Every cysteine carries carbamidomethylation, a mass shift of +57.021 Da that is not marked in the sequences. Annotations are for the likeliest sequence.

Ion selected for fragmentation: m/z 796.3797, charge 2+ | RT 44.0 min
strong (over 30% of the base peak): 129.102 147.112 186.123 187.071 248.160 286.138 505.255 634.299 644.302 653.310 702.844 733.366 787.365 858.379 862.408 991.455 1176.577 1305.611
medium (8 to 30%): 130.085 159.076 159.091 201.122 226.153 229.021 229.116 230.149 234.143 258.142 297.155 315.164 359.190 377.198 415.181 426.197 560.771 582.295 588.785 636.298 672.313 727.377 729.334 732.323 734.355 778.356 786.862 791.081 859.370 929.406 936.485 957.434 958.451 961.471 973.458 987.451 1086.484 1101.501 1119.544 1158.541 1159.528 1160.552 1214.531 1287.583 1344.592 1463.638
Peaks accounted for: 129.102 (y1-H2O+), 130.085 (y1-NH3+), 147.112 (y1+), 159.091 (imm W), 226.153 (b2+), 234.143 (y2+), 644.302 (b11++), 732.323 (y13++), 734.355 (y6+), 787.365 (precursor-H2O++), 987.451 (b9+), 1101.501 (b10+), 1287.583 (b11+), 1463.638 (y13+)
Rank 1: KPSSETDIENWASK
How sure: confident, 99%
Other candidates: none
Monoisotopic mass: 1590.7526 Da | Precursor error: -4.8 ppm | Explained intensity: 23% | Bond coverage: 8 of 13 | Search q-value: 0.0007 | Taxon: Homo sapiens | Neutral mass: 1590.745 Da | Order not shown by the fragments: S3-I8

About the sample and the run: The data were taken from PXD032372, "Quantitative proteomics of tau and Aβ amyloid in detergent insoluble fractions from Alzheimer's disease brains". The sample was taken from Homo sapiens. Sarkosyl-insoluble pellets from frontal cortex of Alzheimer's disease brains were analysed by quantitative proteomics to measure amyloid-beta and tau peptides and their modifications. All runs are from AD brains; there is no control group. Protein digestion was performed with trypsin. The peptide ions were fragmented by HCD; the mass spectrometer was Orbitrap Eclipse.